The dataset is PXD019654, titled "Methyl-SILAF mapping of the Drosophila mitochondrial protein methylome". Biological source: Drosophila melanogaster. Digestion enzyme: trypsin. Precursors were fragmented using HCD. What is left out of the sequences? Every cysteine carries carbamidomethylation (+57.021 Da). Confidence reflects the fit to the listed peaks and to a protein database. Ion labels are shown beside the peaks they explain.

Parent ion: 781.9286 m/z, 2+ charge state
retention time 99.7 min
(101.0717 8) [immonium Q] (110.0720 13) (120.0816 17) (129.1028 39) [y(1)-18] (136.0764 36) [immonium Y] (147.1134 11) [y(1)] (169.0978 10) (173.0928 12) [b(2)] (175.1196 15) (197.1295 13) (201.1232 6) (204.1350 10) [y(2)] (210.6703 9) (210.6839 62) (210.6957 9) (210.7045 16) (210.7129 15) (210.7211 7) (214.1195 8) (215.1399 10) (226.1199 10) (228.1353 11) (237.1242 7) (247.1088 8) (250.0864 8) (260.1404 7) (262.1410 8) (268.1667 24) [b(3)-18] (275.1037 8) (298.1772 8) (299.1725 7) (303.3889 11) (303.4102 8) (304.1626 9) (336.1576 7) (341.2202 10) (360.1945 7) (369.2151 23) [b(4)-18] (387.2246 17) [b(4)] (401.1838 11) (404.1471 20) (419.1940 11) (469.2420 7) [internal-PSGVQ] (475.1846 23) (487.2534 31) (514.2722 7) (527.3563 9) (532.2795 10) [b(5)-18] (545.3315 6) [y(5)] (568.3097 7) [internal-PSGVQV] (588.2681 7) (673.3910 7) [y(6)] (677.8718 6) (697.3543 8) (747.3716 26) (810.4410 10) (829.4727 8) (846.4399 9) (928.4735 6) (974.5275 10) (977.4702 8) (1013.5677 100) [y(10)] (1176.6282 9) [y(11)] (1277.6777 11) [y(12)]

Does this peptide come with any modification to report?
No reportable modification.

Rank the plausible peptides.
ATITYPSGVQVELGK 99%

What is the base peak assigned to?
m/z 1013.5677 represents y(10), namely the last 10 residues (PSGVQVELGK), charge 1+.